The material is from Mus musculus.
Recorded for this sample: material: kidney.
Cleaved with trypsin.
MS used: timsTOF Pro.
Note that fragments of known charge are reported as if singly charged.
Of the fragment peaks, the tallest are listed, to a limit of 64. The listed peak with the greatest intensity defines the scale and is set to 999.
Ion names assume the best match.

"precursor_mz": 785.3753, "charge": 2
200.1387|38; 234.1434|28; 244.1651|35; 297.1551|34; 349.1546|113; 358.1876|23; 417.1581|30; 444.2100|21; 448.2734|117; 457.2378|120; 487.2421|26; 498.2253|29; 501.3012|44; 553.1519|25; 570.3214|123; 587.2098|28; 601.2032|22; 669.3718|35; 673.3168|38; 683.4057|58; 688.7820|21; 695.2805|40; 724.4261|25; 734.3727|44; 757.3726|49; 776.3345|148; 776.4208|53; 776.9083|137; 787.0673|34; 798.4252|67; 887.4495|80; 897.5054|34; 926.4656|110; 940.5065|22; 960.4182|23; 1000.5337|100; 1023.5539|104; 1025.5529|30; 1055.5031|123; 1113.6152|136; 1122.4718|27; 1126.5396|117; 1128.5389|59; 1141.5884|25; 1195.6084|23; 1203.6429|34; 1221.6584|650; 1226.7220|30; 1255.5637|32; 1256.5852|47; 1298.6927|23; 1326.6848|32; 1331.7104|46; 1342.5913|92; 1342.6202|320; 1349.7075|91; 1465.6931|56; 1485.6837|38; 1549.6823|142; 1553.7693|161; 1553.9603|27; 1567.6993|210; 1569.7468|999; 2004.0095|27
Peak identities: 234.1434 is y2, 448.2734 is y3, 926.4656 is y6, 1055.5031 is y7, 1126.5396 is y8, 1255.5637 is y9, 1342.6202 is y10, 444.2100 is b4, 1122.4718 is b9, 297.1551 is b3-H2O, 498.2253 is b5-NH3, 200.1387 is a2, 1569.7468 is prec
Best match: NISEAEEWYK(+86.04)SK
ID confidence: moderate, 75%
Close rivals: NISEAEEWYKSK(+86.04), very weak, 15%
From protein: Desmin (Des, P31001); Protein positions: 287-298; Protein's organism: Mus musculus; Precursor neutral mass: 1568.736 Da